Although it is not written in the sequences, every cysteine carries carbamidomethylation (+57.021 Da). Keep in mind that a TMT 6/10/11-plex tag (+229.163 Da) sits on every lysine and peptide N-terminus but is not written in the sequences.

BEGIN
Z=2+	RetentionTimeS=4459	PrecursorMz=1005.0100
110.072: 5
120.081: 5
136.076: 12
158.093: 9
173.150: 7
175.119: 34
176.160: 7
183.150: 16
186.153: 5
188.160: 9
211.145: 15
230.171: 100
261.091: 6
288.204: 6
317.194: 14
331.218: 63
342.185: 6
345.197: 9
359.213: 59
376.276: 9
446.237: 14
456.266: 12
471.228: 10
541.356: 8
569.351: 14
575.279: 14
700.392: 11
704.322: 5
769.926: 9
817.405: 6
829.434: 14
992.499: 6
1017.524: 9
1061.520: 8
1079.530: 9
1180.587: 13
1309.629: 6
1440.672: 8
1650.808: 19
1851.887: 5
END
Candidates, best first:
1. EPLMEYSLLEEEAAR (secure, 99%)
Modified residues: only the fixed ones
Theoretical neutral mass: 2008.0026 Da
Error: +1.4 ppm
Matched intensity: 87%
Backbone bonds with an ion: 13 of 14
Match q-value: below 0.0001
From protein: Obscurin (Obscn, A2AAJ9)
Protein positions: 7863-7877
Protein's organism: Mus musculus
Neutral mass: 2008.005 Da
Order not shown by the fragments: none
Peak annotations: 136.076: immonium Y, 158.093: y1-17, 175.119: y1, 183.150: internal-PL-28, 211.145: internal-PL, 230.171: tag ion, 261.091: internal-ME, 317.194: y3, 331.218: a1, 342.185: internal-PLM, 359.213: b1, 446.237: y4, 456.266: b2, 471.228: internal-PLME, 541.356: a3, 569.351: b3, 575.279: y5, 700.392: b4, 704.322: y6, 817.405: y7, 829.434: b5, 992.499: b6, 1017.524: y9, 1061.520: b7-18, 1079.530: b7, 1180.587: y10, 1309.629: y11, 1440.672: y12, 1650.808: y14

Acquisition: The sample comes from Mus musculus. Conditions of this sample: material: skeletal muscle. enzyme=trypsin. Measured on Q Exactive HF.